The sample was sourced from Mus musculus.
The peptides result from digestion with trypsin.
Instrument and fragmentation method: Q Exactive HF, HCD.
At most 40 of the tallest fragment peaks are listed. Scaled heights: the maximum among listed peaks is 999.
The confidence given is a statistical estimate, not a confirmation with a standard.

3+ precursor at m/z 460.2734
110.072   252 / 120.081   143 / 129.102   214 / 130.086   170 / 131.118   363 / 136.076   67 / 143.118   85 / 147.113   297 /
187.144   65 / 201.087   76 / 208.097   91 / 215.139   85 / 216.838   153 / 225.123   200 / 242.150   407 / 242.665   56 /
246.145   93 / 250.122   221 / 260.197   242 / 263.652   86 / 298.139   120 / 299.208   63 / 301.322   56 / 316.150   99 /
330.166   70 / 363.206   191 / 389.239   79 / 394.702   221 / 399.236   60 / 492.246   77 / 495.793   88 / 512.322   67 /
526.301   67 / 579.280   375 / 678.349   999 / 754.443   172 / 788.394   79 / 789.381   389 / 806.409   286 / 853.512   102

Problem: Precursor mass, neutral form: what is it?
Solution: It is 1377.798 Da, since (m/z − 1.00728) × 3 gives that value.

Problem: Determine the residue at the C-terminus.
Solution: That is lysine (K).

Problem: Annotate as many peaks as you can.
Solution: 147.113 [y1 +K]; 389.239 [y3 +IE]; 526.301 [y4 +H]; 263.652 [y4++]; 399.236 [b3 +LER]; 512.322 [b4 +I]; 754.443 [b6 +IE]; 853.512 [b7 +V]; 495.793 [b8++ +H]; 129.102 [y1-H2O]; 130.086 [y1-NH3]; 225.123 [b2-H2O]; 215.139 [a2]; 110.072 [imm. H]

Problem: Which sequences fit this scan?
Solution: LERIIEVHIEK [almost certain, 98%]

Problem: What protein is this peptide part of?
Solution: 480-kDa ankyrinG (Ank3, W6PPR4), residues 2316 to 2326.